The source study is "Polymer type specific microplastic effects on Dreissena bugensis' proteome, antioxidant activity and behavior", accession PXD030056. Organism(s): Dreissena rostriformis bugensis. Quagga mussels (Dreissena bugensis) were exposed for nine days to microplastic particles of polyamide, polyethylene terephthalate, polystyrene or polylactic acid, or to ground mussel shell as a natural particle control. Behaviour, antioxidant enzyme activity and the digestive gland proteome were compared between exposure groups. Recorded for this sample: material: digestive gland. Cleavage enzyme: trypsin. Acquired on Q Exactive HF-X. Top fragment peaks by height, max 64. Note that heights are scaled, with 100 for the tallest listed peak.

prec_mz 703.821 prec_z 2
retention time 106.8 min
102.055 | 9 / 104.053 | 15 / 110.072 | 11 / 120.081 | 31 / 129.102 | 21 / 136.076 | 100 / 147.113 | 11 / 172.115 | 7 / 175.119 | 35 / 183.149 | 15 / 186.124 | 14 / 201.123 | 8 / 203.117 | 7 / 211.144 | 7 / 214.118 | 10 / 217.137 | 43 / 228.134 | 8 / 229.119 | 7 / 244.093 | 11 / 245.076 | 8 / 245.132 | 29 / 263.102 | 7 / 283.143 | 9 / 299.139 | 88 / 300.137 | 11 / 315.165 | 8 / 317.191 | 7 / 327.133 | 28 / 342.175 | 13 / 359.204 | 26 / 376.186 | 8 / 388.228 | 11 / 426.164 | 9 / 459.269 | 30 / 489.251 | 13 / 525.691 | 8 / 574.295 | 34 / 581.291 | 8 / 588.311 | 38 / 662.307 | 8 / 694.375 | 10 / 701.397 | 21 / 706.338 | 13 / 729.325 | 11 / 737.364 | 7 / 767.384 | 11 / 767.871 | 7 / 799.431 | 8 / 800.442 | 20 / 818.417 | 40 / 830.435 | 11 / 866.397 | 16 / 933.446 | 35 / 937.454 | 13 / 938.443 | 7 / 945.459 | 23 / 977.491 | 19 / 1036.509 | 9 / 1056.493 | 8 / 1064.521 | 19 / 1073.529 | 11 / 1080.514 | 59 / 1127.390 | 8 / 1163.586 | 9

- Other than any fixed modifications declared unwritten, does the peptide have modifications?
  No, none.

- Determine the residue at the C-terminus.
  Arginine, R.

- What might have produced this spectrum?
  YYFDLMSQPSR (prob. 0.99)

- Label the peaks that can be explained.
  y1: 175.119
y3: 359.204
y5: 574.295
y7: 818.417
y8: 933.446
y9: 1080.514
b2: 327.133
y3-NH3: 342.175
a2: 299.139
internal DL-CO: 201.123
internal LM-CO: 217.137
internal DL: 229.119
internal LM: 245.132
internal FD: 263.102
internal FDL: 376.186
internal YFD: 426.164
M immonium: 104.053
F immonium: 120.081
Y immonium: 136.076
Looks chimeric with: KTMYNVEAVQDELEAAAAR, 3+, precursor 703.68. Ions: y3 317.191, y4 388.228, y5 459.269, y6 588.311, y7 701.397, b6 737.364, y8 830.435, y9 945.459, b9 1036.509, y10 1073.529